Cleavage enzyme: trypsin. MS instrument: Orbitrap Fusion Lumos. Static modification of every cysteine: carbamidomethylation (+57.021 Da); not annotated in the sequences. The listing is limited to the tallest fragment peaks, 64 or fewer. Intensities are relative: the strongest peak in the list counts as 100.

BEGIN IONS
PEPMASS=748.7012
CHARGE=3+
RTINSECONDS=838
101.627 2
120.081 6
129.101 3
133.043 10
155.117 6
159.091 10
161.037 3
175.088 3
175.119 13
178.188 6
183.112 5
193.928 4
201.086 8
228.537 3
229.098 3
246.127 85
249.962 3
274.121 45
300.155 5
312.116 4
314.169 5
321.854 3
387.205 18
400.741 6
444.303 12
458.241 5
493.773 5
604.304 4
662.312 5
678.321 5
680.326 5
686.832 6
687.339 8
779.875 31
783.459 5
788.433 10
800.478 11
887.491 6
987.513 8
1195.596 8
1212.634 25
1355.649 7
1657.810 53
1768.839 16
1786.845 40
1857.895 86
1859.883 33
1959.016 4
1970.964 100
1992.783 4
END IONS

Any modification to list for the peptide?
No, none to report.

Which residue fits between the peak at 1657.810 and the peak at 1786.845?
That is a gap of 129.035, so it matches glutamate (E) (residue mass 129.043).

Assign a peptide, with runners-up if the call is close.
CLIAEVWCPEADLQDLRR
Confidence: 99%

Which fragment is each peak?
y1 175.12 | y3 444.30 | y6 800.48 | y6^2 400.74 | y8^2 493.77 | y10 1212.63 | y11^2 686.83 | y12^2 779.88 | y13 1657.81 | y14 1786.85 | y15 1857.90 | y16 1970.96 | b2 274.12 | b3 387.21 | b4 458.24 | y6-NH3 783.46 | y10-NH3 1195.60 | y11-NH3 1355.65 | y11-NH3^2 678.32 | y14-H2O 1768.84 | a1 133.04 | a2 246.13 | int. AE 201.09 | int. AEV 300.16 | int. IAE 314.17 | immonium W 159.09 | y11^2 M+1 687.34

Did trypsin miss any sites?
Number missed: 1, directly after R17.

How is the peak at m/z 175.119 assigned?
At m/z 175.119: y1, corresponding to the last residue (R), charge 1+.

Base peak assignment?
mz=1970.964; ion=y16; description=the last 16 residues (IAEVWCPEADLQDLRR), charge 1+